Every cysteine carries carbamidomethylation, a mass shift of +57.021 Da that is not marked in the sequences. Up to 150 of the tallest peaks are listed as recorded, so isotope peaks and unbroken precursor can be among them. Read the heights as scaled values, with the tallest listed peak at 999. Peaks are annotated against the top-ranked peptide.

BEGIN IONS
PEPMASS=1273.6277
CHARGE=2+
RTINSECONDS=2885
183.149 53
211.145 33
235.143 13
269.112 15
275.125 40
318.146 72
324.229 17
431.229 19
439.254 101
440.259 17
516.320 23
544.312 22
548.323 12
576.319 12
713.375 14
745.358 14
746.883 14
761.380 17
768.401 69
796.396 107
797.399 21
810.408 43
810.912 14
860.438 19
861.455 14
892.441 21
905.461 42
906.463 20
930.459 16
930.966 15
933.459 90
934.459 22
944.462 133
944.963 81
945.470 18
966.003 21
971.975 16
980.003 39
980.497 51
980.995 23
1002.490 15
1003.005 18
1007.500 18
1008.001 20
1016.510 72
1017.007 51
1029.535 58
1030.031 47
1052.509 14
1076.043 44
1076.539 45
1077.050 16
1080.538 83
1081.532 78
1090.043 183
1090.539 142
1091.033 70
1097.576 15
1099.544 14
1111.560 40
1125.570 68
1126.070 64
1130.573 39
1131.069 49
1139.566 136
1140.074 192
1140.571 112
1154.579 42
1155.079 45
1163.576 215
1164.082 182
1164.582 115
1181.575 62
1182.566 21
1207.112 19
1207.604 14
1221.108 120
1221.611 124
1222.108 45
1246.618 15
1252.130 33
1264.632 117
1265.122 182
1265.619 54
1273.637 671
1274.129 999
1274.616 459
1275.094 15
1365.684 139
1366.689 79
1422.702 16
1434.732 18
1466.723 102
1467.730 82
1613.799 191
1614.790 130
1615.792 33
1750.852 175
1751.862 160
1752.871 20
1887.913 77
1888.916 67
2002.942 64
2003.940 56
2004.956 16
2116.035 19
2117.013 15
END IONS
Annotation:
ion	m/z
internal-PL-CO	183.15
internal-PL	211.15
y2	269.11
internal-HH	275.13
b3	318.15
internal-PLL	324.23
b4	431.23
internal-PLLD	439.25
internal-PLLD isotope	440.26
a5	516.32
b5	544.31
internal-PLLDH	576.32
internal-PLLDHH	713.38
a7	768.40
b7	796.40
b7 isotope	797.40
a8	905.46
a8 isotope	906.46
b17²⁺	930.46
b17²⁺ isotope	930.97
b8	933.46
b8 isotope	934.46
y17²⁺	944.46
y17²⁺ isotope	944.96
y17²⁺ 2nd isotope	945.47
b18-H2O²⁺	971.98
b19-H2O²⁺	1007.50
b19-H2O²⁺ isotope	1008.00
b19²⁺	1016.51
b19²⁺ isotope	1017.01
b9	1080.54
b9 isotope	1081.53
b20²⁺	1090.04
b20²⁺ isotope	1090.54
b20²⁺ 2nd isotope	1091.03
b21-H2O²⁺	1130.57
b21-H2O²⁺ isotope	1131.07
b21²⁺	1139.57
b21²⁺ isotope	1140.07
b21²⁺ 2nd isotope	1140.57
y21-H2O²⁺	1154.58
y21-H2O²⁺ isotope	1155.08
y21²⁺	1163.58
y21²⁺ isotope	1164.08
y21²⁺ 2nd isotope	1164.58
b10	1181.58
b22²⁺	1221.11
b22²⁺ isotope	1221.61
b22²⁺ 2nd isotope	1222.11
p-H2O²⁺	1264.63
y13	1365.68
y13 isotope	1366.69
b12	1434.73
y14	1466.72
y14 isotope	1467.73
y15	1613.80
y15 isotope	1614.79
y15 2nd isotope	1615.79
y16	1750.85
y16 isotope	1751.86
y16 2nd isotope	1752.87
y17	1887.91
y17 isotope	1888.92
y18	2002.94
y18 isotope	2003.94
y18 2nd isotope	2004.96
y19	2116.04
Suggested sequence: GYPLLDHHFTPRPGAAETAFVYS
Assignment confidence: secure
Share of listed intensity explained: 60%; Bond coverage: 15 of 22; Taxon: Caulobacter vibrioides; Measured neutral mass: 2545.241 Da; Order not shown by the fragments: G1-Y2, P11-R12, P13-E17, T18-A19

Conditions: Sample origin: Caulobacter vibrioides. Sample conditions: strain: NA1000 derivative; material: cells; extract: anti-FLAG co-immunoprecipitation after formaldehyde crosslinking. The digesting enzyme was trypsin. Tandem mass spectra were obtained on Q Exactive Plus by means of HCD fragmentation.